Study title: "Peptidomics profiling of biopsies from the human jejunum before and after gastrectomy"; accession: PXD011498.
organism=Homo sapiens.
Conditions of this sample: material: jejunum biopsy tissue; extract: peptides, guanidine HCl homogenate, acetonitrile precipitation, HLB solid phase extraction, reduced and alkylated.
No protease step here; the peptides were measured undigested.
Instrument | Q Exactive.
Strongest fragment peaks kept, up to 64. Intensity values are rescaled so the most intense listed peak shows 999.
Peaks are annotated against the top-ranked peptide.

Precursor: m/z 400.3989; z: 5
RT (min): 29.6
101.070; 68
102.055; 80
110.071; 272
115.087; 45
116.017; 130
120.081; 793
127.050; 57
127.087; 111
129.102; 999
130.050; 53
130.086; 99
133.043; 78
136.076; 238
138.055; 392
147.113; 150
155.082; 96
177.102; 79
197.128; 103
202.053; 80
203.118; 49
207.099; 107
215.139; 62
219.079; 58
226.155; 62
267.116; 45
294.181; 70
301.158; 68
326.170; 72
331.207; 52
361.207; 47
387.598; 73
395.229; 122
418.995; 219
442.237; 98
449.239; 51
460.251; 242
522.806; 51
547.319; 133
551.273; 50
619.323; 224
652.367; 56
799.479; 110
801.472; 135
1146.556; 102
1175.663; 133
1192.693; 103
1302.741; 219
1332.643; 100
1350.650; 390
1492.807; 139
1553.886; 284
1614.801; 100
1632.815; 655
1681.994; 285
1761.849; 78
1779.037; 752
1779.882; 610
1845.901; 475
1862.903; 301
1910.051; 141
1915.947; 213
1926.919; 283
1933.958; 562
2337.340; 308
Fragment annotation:
mz,ion
147.113,y1 +K
294.181,y2 +F
395.229,y3 +T
619.323,y5 +SH
1146.556,y11
1350.650,y13 +GF
1632.815,y16 +GPK
1779.882,y17 +F
1926.919,y18 +M[Oxidation]
219.079,b2 +AM[Oxidation]
129.102,y1-H2O
130.086,y1-NH3
301.158,y5-H2O++
1332.643,y13-H2O
1614.801,y16-H2O
1761.849,y17-H2O
155.082,b2-CH4SO
387.598,precursor-CH4SO^5
102.055,imm(E)
110.071,imm(H)
120.081,imm(F)
Likeliest peptide: AM[Oxidation]FGPKGFGRGGAESHTFK
Assignment confidence: 99%
Competing matches: none close
Chemical formula: C89H132N26O25S; Monoisotopic mass: 1996.9578 Da; Error: +0.2 ppm; Bonds covered: 9 of 18; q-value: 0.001; Protein match: Cysteine-rich protein 1 (CRIP1, P50238)